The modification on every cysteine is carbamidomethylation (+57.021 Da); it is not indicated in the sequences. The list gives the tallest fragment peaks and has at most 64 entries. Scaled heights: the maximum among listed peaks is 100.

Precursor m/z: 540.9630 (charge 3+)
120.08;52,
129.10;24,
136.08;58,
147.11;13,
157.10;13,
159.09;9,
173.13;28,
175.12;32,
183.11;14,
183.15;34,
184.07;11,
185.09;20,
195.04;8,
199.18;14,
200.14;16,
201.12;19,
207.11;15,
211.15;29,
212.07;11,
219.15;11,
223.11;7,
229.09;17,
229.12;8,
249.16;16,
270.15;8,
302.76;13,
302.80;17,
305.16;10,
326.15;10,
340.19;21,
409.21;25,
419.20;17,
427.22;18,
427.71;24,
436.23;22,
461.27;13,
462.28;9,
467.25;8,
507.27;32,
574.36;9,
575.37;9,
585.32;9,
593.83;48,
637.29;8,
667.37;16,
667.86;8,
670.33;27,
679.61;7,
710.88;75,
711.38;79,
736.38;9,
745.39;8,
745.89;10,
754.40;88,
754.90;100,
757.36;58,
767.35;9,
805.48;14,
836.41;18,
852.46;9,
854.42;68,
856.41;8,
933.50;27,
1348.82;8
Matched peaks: 120.08 (immonium F), 159.09 (immonium W), 173.13 (a2), 175.12 (y1), 183.11 (b2-H2O), 201.12 (b2), 270.15 (b3-H2O), 305.16 (y4++), 467.25 (y7++), 585.32 (y9-NH3++), 593.83 (y9++), 667.37 (y10++), 710.88 (y11++), 711.38 (y11++ 13C), 745.39 (y12-H2O++), 745.89 (y12-NH3++), 754.40 (y12++), 754.90 (y12++ 13C), 933.50 (y7)
Candidate: ISSFPRPQVTWFR [99%]
Monoisotopic mass: 1619.8572 Da
Mass error: +6.1 ppm
Cleavages seen: 7 of 12
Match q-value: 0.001
Likely co-fragmented peptide: NNPIESIPSYAFNR (3+, m/z 541.27): 229.09 (b2), 326.15 (b3), 436.23 (y3), 507.27 (y4), 670.33 (y5), 757.36 (y6), 854.42 (y7)

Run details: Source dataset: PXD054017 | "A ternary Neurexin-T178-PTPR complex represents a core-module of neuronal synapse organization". Species in the dataset: Mus musculus and Rattus norvegicus. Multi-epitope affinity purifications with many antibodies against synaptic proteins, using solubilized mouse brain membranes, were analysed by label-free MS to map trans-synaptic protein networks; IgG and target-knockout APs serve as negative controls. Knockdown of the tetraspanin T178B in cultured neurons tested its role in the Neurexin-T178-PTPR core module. The sample was digested using trypsin. Fragmentation mode: HCD.